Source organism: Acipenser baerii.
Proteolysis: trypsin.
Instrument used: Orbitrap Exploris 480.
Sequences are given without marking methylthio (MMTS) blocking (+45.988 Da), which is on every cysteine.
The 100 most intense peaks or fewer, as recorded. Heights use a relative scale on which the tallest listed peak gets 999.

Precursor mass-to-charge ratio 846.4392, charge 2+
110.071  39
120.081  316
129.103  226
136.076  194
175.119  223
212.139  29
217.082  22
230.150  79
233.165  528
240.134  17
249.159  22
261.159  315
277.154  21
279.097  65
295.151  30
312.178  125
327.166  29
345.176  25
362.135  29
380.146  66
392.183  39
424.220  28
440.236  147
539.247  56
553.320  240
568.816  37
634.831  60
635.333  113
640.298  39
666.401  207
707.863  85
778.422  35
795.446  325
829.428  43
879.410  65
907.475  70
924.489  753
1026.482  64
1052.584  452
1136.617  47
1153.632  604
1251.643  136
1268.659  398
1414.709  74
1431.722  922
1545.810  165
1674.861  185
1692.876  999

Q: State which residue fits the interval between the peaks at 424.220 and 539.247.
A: The observed gap, 115.027, agrees with the residue mass of aspartate (D), 115.027.

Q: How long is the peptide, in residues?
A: 13 amino acid residues.

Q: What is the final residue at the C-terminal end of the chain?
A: That is arginine (R).

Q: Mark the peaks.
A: y1 = 175.119; y2 = 312.178; y3 = 440.236; y4 = 553.320; y5 = 666.401; y6 = 795.446; y7 = 924.489; y8 = 1052.584; y9 = 1153.632; y10 = 1268.659; y10^2+ = 634.831; y11 = 1431.722; b2 = 261.159; b3 = 424.220; b4 = 539.247; b5 = 640.298; b8 = 1026.482; y2-17 = 295.151; y6-17 = 778.422; a2 = 233.165; int TK-18 = 212.139; int DT = 217.082; int TK = 230.150; int LY-28 = 249.159; int LY = 277.154; int YD = 279.097; int DTK-18 = 327.166; int DTK = 345.176; int YDT-18 = 362.135; int YDT = 380.146; int LYD = 392.183; imm H = 110.071; imm F = 120.081; imm Y = 136.076

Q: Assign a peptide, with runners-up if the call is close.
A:
#1 FLYDTKEEILQHR | confident, 99%

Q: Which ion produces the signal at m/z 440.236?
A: m/z 440.236 is due to y3, that is, the last 3 residues (QHR), charge 1+.

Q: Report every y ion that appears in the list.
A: y1, y2, y3, y4, y5, y6, y7, y8, y9, y10 and y11.